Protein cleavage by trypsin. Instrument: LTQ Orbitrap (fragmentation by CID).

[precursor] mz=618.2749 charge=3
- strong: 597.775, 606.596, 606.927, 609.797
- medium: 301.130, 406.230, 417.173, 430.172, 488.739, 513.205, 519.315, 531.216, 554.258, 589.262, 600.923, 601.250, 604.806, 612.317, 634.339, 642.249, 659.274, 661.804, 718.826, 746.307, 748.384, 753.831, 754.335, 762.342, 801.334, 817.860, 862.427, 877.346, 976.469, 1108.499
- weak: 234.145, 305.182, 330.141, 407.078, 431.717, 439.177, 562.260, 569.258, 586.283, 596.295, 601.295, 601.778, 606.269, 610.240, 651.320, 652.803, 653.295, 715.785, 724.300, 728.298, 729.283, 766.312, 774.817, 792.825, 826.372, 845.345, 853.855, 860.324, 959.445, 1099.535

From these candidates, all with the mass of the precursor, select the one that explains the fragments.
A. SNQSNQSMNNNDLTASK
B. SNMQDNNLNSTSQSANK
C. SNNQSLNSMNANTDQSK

Choose A, SNQSNQSMNNNDLTASK. Matched b and y ions by option: 22 for A, 1 for B and 4 for C.

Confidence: confident, 99%
Peak identities:
  234.145 y2
  305.182 y3
  330.141 b3
  406.230 y4
  417.173 b4
  431.717 y8²⁺
  488.739 y9²⁺
  513.205 b5-H2O
  519.315 y5
  531.216 b5
  554.258 y10²⁺
  589.262 y11-NH3²⁺
  597.775 y11²⁺
  634.339 y6
  642.249 b6-NH3
  652.803 y12-H2O²⁺
  653.295 y12-NH3²⁺
  659.274 b6
  661.804 y12²⁺
  718.826 y13²⁺
  728.298 b7-H2O
  729.283 b7-NH3
  746.307 b7
  748.384 y7
  753.831 y14-NH3²⁺
  754.335 y14-NH3²⁺ 13C
  762.342 y14²⁺
  817.860 y15-NH3²⁺
  826.372 y15²⁺
  860.324 b8-NH3
  862.427 y8
  877.346 b8
  959.445 y9-NH3
  976.469 y9